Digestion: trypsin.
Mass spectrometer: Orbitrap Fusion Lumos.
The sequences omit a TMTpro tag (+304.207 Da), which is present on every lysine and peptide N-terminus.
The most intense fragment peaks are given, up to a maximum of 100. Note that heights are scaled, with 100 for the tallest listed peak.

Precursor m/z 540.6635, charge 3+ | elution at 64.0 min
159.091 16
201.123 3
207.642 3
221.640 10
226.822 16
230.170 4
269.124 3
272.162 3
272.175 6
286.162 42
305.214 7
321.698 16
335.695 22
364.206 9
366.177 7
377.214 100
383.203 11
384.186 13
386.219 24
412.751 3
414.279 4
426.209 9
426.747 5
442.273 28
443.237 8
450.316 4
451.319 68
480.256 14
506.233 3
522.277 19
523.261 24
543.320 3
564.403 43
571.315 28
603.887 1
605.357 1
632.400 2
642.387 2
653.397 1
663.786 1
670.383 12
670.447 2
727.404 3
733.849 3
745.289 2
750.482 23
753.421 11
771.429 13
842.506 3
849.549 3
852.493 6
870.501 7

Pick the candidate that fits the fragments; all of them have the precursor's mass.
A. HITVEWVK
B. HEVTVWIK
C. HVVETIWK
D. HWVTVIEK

B, sequence HEVTVWIK.

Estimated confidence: 99%
Annotation: [(377.214, "b4-H2O(2+)"), (451.319, "y1"), (564.403, "y2"), (286.162, "b2(2+)"), (571.315, "b2"), (442.273, "b1"), (386.219, "b4(2+)"), (750.482, "y3"), (335.695, "b3(2+)"), (159.091, "immonium W"), (771.429, "b4"), (670.383, "b3"), (753.421, "b4-H2O"), (221.640, "b1(2+)"), (305.214, "tag ion"), (870.501, "b5"), (852.493, "b5-H2O"), (426.747, "b5-H2O(2+)"), (414.279, "a1"), (543.320, "a2"), (849.549, "y4"), (842.506, "a5"), (201.123, "internal VT"), (642.387, "a3")]